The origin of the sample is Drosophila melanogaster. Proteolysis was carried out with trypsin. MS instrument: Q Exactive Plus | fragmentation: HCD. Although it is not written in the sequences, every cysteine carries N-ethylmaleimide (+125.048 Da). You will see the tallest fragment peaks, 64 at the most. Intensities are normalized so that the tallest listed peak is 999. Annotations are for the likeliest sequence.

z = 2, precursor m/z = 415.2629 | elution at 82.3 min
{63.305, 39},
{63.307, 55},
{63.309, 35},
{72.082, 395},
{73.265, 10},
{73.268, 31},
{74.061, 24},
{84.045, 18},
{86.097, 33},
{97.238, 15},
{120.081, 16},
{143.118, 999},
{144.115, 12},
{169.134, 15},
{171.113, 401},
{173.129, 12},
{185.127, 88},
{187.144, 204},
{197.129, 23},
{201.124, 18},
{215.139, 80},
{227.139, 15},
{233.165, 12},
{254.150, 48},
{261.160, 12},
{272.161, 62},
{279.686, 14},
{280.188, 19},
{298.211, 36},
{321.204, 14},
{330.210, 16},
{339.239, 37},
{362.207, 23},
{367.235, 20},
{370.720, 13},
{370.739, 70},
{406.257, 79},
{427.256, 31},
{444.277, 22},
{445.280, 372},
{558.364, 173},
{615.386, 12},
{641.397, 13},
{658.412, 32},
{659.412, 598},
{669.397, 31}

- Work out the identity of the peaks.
  - 185.127: y1
- 298.211: y2
- 445.280: y3
- 558.364: y4
- 279.686: y4++
- 659.412: y5
- 330.210: y5++
- 171.113: b2
- 272.161: b3
- 641.397: y5-H2O
- 321.204: y5-H2O++
- 370.739: y6-H2O++
- 254.150: b3-H2O
- 367.235: b4-H2O
- 143.118: a2
- 406.257: precursor-H2O++
- 173.129: internal-VT-CO
- 187.144: internal-TI-CO
- 197.129: internal-TI-H2O
- 201.124: internal-VT
- 215.139: internal-TI
- 233.165: internal-IF-CO
- 261.160: internal-IF
- 362.207: internal-TIF
- 72.082: imm V
- 74.061: imm T
- 86.097: imm L/I
- 120.081: imm F

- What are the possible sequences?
  * AVTIFLR[Label:13C(6)15N(4)] 99%

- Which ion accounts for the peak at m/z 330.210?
  You are looking at y5++ at m/z 330.210, which corresponds to the last 5 residues (TIFLR), charge 2+.

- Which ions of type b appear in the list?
  b2 and b3.